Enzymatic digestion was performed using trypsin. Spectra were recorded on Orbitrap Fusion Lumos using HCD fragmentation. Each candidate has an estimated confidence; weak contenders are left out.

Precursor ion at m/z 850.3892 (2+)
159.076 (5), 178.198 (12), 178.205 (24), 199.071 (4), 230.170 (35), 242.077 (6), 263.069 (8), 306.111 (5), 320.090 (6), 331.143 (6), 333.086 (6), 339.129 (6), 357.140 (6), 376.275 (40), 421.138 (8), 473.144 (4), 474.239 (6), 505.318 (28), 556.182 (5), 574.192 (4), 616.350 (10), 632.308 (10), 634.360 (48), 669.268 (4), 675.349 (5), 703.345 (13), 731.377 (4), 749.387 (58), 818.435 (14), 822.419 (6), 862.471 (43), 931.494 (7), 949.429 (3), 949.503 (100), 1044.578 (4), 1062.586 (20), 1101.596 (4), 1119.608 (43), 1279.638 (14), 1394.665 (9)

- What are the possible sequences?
  TGM(ox)DC(cam)GLSLDEEK(tmt)
Probability: 99%

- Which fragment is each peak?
  376.28 [y1], 505.32 [y2], 634.36 [y3], 749.39 [y4], 862.47 [y5], 949.50 [y6], 1062.59 [y7], 1119.61 [y8], 1279.64 [y9], 1394.67 [y10], 159.08 [b2], 306.11 [b3], 421.14 [b4], 616.35 [y3-H2O], 731.38 [y4-H2O], 931.49 [y6-H2O], 1044.58 [y7-H2O], 1101.60 [y8-H2O], 357.14 [b4-CH4SO], 574.19 [b6-CH4SO], 263.07 [M(ox)D internal], 320.09 [GM(ox)D internal], 331.14 [C(cam)GL internal], 333.09 [DC(cam)G internal], 230.17 [intact tag]

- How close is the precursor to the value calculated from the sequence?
  The mass error is -0.3 ppm, as the calculated m/z is 850.3894.

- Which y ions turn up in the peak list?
  y1, y2, y3, y4, y5, y6, y7, y8, y9 and y10.

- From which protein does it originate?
  Translation initiation factor IF-2, mitochondrial (Mtif2, Q91YJ5), residues 688 to 700.